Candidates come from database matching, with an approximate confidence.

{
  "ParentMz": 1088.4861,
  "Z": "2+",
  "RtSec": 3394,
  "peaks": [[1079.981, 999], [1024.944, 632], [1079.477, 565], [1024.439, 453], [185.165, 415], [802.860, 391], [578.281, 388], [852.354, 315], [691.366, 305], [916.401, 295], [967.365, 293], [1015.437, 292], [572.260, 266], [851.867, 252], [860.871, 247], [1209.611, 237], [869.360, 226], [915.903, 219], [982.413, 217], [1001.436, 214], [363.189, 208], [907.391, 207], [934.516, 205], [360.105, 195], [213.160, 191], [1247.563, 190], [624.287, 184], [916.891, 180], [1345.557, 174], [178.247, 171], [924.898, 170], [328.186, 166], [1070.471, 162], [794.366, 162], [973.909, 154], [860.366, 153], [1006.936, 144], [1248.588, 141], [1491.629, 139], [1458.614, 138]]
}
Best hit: LVDEDIEDAANYVLSQSEK with a calcium ion in place of two protons (+37.947 Da) (unlocalised)
Confidence in the match: very likely, 90%
Lower-ranked matches: -
Ions assigned: 363.19 = y3, 578.28 = y5, 691.37 = y6, 1209.61 = y11, 1491.63 = y13, 802.86 = y14++, 860.37 = y15++, 924.90 = y16++, 982.41 = y17++, 213.16 = b2, 328.19 = b3, 572.26 = b5, 967.37 = b8, 1345.56 = y12-NH3, 851.87 = y15-NH3++, 915.90 = y16-H2O++, 973.91 = y17-NH3++, 185.17 = a2, 1079.48 = precursor-H2O++, 1079.98 = precursor-NH3++, 360.11 = int DED, 860.87 = y15++ 13C, 916.40 = y16-H2O++ 13C

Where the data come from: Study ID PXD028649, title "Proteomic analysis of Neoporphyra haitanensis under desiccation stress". Derived from Pyropia haitanensis. Recorded for this sample: material: thalli; treatment: desiccation to 5% relative water content. Proteolysis: trypsin. Measured on Orbitrap Fusion Lumos (HCD).